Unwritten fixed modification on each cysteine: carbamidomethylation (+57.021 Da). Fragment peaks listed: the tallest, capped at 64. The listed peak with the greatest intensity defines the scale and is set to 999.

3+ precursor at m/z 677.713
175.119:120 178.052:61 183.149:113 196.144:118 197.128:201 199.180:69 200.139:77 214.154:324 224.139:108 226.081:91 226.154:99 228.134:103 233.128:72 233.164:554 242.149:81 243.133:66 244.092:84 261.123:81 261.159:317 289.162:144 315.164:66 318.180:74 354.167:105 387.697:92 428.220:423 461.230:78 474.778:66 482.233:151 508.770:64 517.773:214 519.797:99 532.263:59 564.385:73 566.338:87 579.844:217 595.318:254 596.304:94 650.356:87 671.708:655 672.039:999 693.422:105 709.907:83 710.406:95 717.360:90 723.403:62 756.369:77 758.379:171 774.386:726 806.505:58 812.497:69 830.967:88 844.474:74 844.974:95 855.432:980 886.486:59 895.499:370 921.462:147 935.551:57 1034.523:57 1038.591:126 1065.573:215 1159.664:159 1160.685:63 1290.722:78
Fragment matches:
175.119 y1 +R
482.233 y4 +YGS
595.318 y5 +I
758.379 y6 +Y
855.432 y7 +P
428.220 y7²⁺
1065.573 y9 +PI
1290.722 y11 +PK
709.907 y12²⁺ +K
830.967 y14²⁺ +LE
895.499 y15²⁺ +E
242.149 b2 +QI
289.162 y5-H2O²⁺
886.486 y15-H2O²⁺
224.139 b2-H2O
354.167 b3-NH3
723.403 b6-H2O
474.778 b8-H2O²⁺
1159.664 b10-NH3
579.844 b10-H2O²⁺
214.154 a2
671.708 prec-H2O³⁺
672.039 prec-NH3³⁺
226.154 int(KP)
233.128 int(PY-CO)
243.133 int(IE)
261.123 int(PY)
710.406 y12²⁺ M+1
Candidate: QIELEKPKPIPYIYGSR
ID confidence: firm
PTMs: none
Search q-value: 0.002
Taxon: Homo sapiens
Peptide ends: one end was not made by the enzyme

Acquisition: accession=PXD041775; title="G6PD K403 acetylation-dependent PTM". Species: Homo sapiens. Sample conditions: strain: HEK293T; material: immunoprecipitated Flag-tagged G6PD (gel band); extract: anti-Flag immunoprecipitation, in-gel tryptic digest. Enzyme: trypsin. The mass spectrometer used was Q Exactive, with HCD as the fragmentation method.